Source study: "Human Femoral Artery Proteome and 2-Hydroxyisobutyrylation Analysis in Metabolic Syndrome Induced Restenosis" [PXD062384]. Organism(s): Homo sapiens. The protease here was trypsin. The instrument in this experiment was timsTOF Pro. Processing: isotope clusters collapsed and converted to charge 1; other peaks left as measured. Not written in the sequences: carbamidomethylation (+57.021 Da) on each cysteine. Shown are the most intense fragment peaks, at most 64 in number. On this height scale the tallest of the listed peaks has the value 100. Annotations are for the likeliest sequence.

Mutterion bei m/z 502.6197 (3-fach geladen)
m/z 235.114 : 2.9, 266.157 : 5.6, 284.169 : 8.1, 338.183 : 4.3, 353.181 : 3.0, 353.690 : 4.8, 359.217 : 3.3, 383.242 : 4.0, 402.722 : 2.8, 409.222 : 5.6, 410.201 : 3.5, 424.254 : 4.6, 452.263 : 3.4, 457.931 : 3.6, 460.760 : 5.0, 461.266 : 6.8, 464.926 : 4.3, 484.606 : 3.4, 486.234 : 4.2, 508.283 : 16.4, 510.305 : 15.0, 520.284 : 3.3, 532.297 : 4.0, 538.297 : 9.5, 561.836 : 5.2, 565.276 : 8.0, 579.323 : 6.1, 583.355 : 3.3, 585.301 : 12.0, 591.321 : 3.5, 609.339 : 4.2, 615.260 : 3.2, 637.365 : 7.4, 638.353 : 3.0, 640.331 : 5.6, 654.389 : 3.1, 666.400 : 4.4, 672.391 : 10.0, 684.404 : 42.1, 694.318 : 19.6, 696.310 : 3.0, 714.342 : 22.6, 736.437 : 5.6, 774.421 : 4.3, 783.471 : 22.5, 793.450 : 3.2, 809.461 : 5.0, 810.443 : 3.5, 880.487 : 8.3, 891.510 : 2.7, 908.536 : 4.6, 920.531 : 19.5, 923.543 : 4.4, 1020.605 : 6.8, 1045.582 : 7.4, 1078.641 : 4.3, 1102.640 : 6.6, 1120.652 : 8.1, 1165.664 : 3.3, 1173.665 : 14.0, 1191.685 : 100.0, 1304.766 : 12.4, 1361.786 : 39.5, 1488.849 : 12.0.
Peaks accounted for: 1191.69 is y11 | 684.40 is y6 | 1361.79 is y13 | 783.47 is y7 | 920.53 is y8 | 510.31 is y9^2+ | 1173.67 is y11-H2O | 1304.77 is y12 | 672.39 is y13-H2O^2+ | 284.17 is y2 | 1120.65 is y10 | 1102.64 is y10-H2O | 409.22 is internal ATVH | 666.40 is y6-H2O | 338.18 is internal TVH | 383.24 is y3 | 583.36 is y5 | 402.72 is b9-H2O^2+
Proposed sequence: GSGLATVHVTTVVHK
Confidence: near certain
Modified residues: none; Formula: C66H112N20O20; Error: +0.7 ppm; Protein match: Complement C5 (C5, P01031); Position in protein: 1353-1367; Observed mass: 1504.837 Da; Termini: one end was not made by the enzyme